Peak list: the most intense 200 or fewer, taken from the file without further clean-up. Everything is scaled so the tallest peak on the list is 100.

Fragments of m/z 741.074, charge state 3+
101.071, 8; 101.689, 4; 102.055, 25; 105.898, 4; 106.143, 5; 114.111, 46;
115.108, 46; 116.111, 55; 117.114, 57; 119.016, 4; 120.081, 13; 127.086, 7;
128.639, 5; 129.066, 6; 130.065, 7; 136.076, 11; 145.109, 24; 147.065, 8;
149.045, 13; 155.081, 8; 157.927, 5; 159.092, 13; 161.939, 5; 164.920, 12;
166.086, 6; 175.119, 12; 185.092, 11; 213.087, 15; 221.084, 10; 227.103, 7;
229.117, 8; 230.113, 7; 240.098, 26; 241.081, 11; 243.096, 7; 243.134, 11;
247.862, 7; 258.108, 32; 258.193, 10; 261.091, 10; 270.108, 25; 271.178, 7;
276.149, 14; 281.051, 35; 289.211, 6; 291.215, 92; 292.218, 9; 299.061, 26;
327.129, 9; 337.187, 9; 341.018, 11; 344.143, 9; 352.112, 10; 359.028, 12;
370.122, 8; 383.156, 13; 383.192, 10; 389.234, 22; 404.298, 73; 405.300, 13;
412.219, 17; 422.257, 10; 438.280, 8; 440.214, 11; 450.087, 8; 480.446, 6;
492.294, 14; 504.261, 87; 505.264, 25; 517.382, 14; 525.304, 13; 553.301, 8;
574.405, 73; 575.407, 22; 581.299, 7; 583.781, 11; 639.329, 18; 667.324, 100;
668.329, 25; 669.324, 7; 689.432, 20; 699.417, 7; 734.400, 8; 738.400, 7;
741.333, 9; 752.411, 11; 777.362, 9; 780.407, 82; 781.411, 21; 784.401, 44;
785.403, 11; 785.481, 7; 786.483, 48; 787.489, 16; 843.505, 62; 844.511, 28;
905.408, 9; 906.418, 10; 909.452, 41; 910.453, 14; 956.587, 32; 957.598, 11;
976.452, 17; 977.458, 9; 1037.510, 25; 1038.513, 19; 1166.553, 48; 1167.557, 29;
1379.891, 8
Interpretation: (+144.10)-MLN(+0.98)YIEQEVIGPDGLIK(+144.10) [99%]
Mods: an iTRAQ 4-plex tag on the N-terminus, deamidation on N3 and an iTRAQ 4-plex tag on K17
Monoisotopic mass: 2220.1955 Da
Bond coverage: 16 of 16
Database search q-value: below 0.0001
Source protein: Ropporin-1 (Ropn1, Q9ESG2)
Organism: Mus musculus
Stretches of unproven order: none
Assigned peaks: [(101.07, "immonium Q"), (102.06, "immonium E"), (114.11, "reporter ion"), (115.11, "reporter ion"), (116.11, "reporter ion"), (117.11, "reporter ion"), (127.09, "GP-CO internal"), (136.08, "immonium Y"), (145.11, "tag ion"), (155.08, "GP internal"), (185.09, "PD-CO internal"), (213.09, "PD internal"), (229.12, "LN(+0.98) internal"), (230.11, "EQ-CO internal"), (240.10, "EQ-H2O internal"), (243.13, "IE internal"), (258.11, "EQ internal"), (270.11, "GPD internal"), (276.15, "b(1)"), (291.22, "y(1)"), (292.22, "y(1) isotope"), (327.13, "GPDG internal"), (383.19, "IGPD internal"), (389.23, "b(2)"), (404.30, "y(2)"), (405.30, "y(2) isotope"), (422.26, "y(7)²⁺"), (504.26, "b(3)"), (505.26, "LN(+0.98)YI internal"), (517.38, "y(3)"), (574.41, "y(4)"), (575.41, "y(4) isotope"), (639.33, "a(4)"), (667.32, "b(4)"), (668.33, "b(4) isotope"), (689.43, "y(5)"), (752.41, "a(5)"), (780.41, "b(5)"), (781.41, "b(5) isotope"), (786.48, "y(6)"), (787.49, "y(6) isotope"), (843.51, "y(7)"), (844.51, "y(7) isotope"), (909.45, "b(6)"), (910.45, "b(6) isotope"), (956.59, "y(8)"), (957.60, "y(8) isotope"), (1037.51, "b(7)"), (1038.51, "b(7) isotope"), (1166.55, "b(8)"), (1167.56, "b(8) isotope")]

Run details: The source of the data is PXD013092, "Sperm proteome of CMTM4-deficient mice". Origin (species): Mus musculus. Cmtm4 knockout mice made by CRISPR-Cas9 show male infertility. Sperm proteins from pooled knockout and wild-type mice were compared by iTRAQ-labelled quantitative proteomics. The sample: material: sperm; itraq mix: Cmtm4 knockout and wild type. Digestion of the proteins employed trypsin. Run on Q Exactive.